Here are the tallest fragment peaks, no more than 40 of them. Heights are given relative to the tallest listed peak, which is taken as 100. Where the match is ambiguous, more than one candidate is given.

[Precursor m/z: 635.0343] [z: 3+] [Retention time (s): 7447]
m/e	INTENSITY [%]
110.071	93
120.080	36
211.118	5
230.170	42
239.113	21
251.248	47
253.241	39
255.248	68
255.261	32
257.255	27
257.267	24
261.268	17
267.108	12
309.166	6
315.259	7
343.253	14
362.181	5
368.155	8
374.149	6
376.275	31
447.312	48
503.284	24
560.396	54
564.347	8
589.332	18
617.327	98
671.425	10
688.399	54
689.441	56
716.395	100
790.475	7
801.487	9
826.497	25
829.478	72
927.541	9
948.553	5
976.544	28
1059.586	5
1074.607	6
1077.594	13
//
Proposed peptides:
* [TMT6plex]-LC[Carbamidomethyl]NVLFTHELAK[TMT6plex], confident
Modifications: a TMT 6/10/11-plex tag on the N-terminus, carbamidomethylation on C2 and a TMT 6/10/11-plex tag on K12
Molecular formula: C81[13C]8H145N19[15N]2O22S
Calculated mass: 1902.0803 Da
Precursor mass error: +0.4 ppm
Matched intensity: 76%
Cleavages seen: 11 of 11
Observed mass: 1902.081 Da
Annotated peaks: imm. H at 110.071; imm. F at 120.080; int(TH-CO) at 211.118; tag ion at 230.170; int(TH) at 239.113; int(HE) at 267.108; a1 at 315.259; b1 at 343.253; int(THE) at 368.155; int(C[Carbamidomethyl]NV) at 374.149; y1 at 376.275; y2 at 447.312; b2 at 503.284; y3 at 560.396; a3 at 589.332; b3 at 617.327; y4-H2O at 671.425; a4 at 688.399; y4 at 689.441; b4 at 716.395; a5 at 801.487; y5 at 826.497; b5 at 829.478; y6 at 927.541; a6 at 948.553; b6 at 976.544; b7-H2O at 1059.586; y7 at 1074.607; b7 at 1077.594

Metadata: The sample was obtained from Cyprinodon variegatus. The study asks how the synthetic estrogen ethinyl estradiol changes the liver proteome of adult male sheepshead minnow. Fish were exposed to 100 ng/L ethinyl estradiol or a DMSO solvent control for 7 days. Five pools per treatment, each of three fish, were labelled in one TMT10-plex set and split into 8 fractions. Conditions of this sample: run type: fraction series; material: liver; sex: male; TMT mix: 5 ethinyl estradiol 100 ng/L pools and 5 solvent control (DMSO) pools; time: 7 days exposure. Enzyme: trypsin. What were the spectra measured on? LTQ Orbitrap Elite.